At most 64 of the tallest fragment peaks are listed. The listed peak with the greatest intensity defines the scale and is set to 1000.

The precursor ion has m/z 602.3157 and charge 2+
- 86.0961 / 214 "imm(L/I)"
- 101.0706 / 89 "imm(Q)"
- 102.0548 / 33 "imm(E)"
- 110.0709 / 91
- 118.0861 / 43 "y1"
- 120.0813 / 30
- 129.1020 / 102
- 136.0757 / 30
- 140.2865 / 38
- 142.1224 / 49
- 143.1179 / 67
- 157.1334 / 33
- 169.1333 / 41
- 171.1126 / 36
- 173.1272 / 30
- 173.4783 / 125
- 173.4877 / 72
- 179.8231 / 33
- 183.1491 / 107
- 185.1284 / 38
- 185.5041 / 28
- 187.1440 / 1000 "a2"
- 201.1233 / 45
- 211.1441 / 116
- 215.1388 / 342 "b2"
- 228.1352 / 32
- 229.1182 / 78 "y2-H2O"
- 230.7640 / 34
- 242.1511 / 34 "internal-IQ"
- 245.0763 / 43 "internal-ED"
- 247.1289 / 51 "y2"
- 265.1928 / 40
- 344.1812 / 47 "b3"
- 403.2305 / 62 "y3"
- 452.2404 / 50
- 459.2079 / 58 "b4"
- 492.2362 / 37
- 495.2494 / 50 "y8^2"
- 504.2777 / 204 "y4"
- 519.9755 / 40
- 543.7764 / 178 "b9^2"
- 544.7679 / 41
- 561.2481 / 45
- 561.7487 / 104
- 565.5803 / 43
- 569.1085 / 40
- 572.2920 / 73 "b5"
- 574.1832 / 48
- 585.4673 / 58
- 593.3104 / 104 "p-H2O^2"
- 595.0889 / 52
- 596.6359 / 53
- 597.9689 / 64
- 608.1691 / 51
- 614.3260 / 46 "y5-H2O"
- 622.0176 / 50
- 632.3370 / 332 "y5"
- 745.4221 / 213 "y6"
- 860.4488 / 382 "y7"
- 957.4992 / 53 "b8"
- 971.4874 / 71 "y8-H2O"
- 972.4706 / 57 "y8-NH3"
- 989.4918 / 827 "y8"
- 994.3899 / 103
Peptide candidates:
  TLEDIQTREV (confidence 0.99)
Explained intensity: 69%
Bond coverage: 8 of 9
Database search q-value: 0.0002
Source protein: Tyrosine-protein phosphatase non-receptor type 13 (PTPN13, Q12923)
Location: 2356-2365
Species: Homo sapiens
Precursor neutral mass: 1202.617 Da
Stretches of unproven order: T1-L2

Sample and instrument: The sample is from Homo sapiens. Take into account that no protease digestion was applied to these peptides. Fragmentation: HCD; instrument: Orbitrap Fusion.